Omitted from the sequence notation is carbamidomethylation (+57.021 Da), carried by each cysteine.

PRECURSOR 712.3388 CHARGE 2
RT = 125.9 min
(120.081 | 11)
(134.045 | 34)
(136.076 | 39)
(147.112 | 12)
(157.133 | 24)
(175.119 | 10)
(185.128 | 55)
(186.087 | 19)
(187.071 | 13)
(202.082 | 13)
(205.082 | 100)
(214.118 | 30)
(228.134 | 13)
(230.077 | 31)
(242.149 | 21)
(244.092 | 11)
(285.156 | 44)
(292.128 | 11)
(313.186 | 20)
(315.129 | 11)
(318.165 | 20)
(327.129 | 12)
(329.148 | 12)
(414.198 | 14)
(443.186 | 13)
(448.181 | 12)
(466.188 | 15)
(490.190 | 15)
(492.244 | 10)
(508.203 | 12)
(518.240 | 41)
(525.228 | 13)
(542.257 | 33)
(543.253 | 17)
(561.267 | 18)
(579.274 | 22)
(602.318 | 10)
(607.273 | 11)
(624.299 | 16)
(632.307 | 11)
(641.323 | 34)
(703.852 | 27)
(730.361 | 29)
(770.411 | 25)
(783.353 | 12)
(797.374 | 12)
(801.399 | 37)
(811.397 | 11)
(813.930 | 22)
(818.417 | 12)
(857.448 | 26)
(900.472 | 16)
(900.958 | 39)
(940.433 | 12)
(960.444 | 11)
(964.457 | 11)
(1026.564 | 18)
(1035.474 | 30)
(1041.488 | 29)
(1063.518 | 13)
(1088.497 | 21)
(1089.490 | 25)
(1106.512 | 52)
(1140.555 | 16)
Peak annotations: y1 at 134.05, y2 at 205.08, y3 at 318.17, y8 at 783.35, b2 at 214.12, b3 at 285.16, b4 at 414.20, b5 at 542.26, b6 at 641.32, b10 at 1035.47, b11 at 1106.51, y2-H2O at 187.07, b5-NH3 at 525.23, b6-NH3 at 624.30, b8-H2O at 797.37, b9-H2O at 960.44, b11-H2O at 1088.50, b11-NH3 at 1089.49, int(GAL) at 242.15, int(YGA) at 292.13, int(GALA) at 313.19, int(NAE) at 315.13, int(NAEQ) at 443.19, imm. Y at 136.08
Proposed peptide: VNAEQVSSYGALAD, probability 99%
PTMs: none
Elemental formula: C60H94N16O24
Calculated monoisotopic mass: 1422.6627 Da
Precursor mass error: +0.3 ppm
Share of listed intensity explained: 45%
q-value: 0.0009
Peptide ends: one end was not made by the enzyme
Order taken from the database: V1-N2, S7-G10

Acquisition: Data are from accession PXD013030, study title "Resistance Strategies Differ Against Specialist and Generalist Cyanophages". Experimental condition: organism: Synechococcus; treatment: cyanophage infection. Digested with trypsin. Spectra were acquired by HCD fragmentation; the instrument was Q Exactive.